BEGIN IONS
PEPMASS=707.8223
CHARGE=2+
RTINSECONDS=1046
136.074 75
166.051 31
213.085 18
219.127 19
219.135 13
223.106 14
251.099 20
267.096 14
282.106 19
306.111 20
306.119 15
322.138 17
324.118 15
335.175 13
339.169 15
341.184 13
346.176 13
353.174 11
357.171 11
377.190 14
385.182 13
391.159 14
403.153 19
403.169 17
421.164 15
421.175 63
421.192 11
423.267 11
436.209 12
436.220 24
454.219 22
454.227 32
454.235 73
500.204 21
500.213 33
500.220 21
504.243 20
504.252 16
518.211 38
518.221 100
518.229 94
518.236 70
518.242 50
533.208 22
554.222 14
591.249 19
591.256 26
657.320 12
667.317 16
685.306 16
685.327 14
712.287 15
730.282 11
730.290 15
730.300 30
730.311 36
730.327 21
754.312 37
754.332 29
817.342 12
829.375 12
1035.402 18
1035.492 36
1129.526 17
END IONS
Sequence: YSITGYPDPPGTM[Oxidation], very strong
Molecular formula: C63H91N13O22S
Matched intensity: 37%
Bond coverage: 7 of 12
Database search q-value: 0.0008
Protein: C-type lectin domain family 17, member A (CLEC17A, Q6ZS10)
Position in protein: 5-17
Taxon: Homo sapiens
Matched peaks: 166.051 y(1), 267.096 y(2), 324.118 y(3), 421.175 y(4), 518.229 y(5), 730.311 y(7), 251.099 b(2), 685.327 b(6), 306.111 y(3)-H2O, 357.171 y(4)-CH4SO, 403.169 y(4)-H2O, 454.227 y(5)-CH4SO, 500.220 y(5)-H2O, 712.287 y(7)-H2O, 829.375 y(8)-CH4SO, 346.176 b(3)-H2O, 504.243 b(5)-H2O, 667.317 b(6)-H2O, 223.106 a(2), 657.320 a(6), 322.138 int(TGY), 353.174 int(PPGT), 136.074 Imm-Y

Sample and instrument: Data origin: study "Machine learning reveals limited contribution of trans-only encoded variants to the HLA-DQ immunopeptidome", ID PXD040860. The sample was taken from Homo sapiens. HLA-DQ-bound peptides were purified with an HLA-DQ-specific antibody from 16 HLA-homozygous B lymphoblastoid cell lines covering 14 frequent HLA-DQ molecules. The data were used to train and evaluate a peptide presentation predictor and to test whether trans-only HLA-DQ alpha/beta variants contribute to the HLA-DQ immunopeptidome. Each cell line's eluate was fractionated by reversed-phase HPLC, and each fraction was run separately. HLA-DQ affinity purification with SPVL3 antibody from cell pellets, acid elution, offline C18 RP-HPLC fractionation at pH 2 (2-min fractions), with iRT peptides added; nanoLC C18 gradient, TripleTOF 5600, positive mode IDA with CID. Enzyme: none (no digestion step). The instrument in this experiment was TripleTOF 5600.